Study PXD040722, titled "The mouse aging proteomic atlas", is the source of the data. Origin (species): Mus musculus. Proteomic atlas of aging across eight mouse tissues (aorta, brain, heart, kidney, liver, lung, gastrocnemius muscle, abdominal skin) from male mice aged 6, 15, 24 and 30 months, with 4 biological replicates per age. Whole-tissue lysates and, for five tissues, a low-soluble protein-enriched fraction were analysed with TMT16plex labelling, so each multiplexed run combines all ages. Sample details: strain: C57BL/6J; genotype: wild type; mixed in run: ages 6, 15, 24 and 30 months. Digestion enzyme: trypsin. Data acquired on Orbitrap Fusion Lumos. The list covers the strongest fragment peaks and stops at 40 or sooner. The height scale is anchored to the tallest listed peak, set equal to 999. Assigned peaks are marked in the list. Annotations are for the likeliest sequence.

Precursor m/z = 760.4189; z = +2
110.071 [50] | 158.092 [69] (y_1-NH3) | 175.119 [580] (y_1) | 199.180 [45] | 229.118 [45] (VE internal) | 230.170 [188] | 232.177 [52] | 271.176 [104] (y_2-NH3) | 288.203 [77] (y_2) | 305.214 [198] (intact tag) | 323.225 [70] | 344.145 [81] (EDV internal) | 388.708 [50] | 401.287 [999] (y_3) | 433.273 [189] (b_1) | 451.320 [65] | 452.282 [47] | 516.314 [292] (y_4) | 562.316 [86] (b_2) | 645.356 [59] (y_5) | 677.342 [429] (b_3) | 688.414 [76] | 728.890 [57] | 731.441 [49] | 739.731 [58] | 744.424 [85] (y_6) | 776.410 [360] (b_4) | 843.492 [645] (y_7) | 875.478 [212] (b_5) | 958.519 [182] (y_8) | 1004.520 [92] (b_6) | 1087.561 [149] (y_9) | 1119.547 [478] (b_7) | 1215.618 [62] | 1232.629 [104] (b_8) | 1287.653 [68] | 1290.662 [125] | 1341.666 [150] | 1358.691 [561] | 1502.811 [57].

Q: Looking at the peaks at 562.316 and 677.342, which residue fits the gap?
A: The residue mass of aspartate (D) is 115.027, which matches the gap of 115.026.

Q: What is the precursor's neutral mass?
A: 1518.823 Da, found by subtracting 1.00728 from the m/z and multiplying the difference by 2.

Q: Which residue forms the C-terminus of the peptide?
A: It is arginine (R).

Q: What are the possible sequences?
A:
1. [+304.2071]-QEDVVEDLLR (99%)

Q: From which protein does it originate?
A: Nuclear factor NF-kappa-B p105 subunit (Nfkb1, P25799), residues 590 to 599.